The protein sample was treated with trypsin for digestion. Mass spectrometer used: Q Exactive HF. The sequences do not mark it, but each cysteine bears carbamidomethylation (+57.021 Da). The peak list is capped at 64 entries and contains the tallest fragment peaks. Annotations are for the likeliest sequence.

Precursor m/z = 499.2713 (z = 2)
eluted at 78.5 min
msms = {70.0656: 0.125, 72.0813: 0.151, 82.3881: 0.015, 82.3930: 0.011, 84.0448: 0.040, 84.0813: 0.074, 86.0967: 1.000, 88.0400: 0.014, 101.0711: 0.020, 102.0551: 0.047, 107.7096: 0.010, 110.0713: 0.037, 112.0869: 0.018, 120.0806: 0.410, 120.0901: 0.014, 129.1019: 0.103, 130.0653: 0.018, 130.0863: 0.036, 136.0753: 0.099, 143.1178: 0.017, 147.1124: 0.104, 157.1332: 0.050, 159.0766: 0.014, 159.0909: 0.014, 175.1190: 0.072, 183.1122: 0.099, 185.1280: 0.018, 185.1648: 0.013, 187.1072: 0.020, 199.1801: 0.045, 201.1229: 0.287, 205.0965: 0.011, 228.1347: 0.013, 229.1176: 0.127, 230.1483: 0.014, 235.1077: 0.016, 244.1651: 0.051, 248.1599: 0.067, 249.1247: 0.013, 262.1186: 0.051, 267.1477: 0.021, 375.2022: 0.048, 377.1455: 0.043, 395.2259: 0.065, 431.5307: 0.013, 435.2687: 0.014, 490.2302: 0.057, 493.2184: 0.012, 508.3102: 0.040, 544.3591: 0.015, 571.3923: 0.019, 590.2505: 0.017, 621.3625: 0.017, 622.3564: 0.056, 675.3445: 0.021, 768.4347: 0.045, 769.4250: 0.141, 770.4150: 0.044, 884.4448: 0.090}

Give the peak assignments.
147.1124 y1 +K, 248.1599 y2 +T, 395.2259 y3 +F, 508.3102 y4 +L, 622.3564 y5 +N, 769.4250 y6 +F, 884.4448 y7 +D, 229.1176 b2 +LD, 490.2302 b4 +FN, 129.1019 y1-H2O, 130.0863 y1-NH3, 230.1483 y2-H2O, 201.1229 a2, 228.1347 int. NL, 249.1247 int. FT, 262.1186 int. FN, 375.2022 int. FNL, 377.1455 int. DFN, 84.0813 imm K-NH3, 86.0967 imm L/I, 88.0400 imm D, 120.0806 imm F

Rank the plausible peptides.
LDFNLFTK
Match confidence: near certain

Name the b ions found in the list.
b2 and b4.

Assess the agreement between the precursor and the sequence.
Compared with the calculated m/z (499.2713), the error amounts to 0.0 ppm.

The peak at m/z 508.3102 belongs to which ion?
At m/z 508.3102 the ion is y4, which denotes the last 4 residues (LFTK), charge 1+.